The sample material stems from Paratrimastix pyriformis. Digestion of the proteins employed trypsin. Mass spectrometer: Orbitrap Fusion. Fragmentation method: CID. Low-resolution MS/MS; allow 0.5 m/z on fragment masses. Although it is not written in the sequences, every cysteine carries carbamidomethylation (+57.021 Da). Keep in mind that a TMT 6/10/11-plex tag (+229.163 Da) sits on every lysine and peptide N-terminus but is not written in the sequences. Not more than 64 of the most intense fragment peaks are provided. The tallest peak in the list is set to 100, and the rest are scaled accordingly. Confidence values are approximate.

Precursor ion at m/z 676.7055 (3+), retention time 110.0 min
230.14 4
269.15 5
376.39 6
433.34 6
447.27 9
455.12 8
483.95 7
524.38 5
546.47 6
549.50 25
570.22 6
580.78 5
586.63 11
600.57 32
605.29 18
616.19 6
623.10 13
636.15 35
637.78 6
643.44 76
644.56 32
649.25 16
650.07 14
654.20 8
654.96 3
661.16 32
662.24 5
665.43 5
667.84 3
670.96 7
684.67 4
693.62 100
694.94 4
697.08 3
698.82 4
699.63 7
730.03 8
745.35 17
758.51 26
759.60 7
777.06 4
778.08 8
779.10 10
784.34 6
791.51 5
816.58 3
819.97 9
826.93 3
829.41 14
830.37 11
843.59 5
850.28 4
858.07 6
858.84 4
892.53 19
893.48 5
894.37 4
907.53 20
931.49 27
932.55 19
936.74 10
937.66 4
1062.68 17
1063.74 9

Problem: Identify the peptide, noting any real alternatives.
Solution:
1. LWSSIDMHADPVAK - 99%

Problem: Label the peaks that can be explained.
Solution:
376.39	y1
447.27	y2
546.47	y3
643.44	y4
758.51	y5
829.41	y6
483.95	y7++
549.50	y8++
843.59	y13++
816.58	b5
931.49	b6
1062.68	b7
600.57	b8++
636.15	b9++
693.62	b10++
791.51	b12++
826.93	b13++
644.56	y4 13C
759.60	y5 13C
932.55	b6 13C
1063.74	b7 13C

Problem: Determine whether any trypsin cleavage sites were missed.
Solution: None.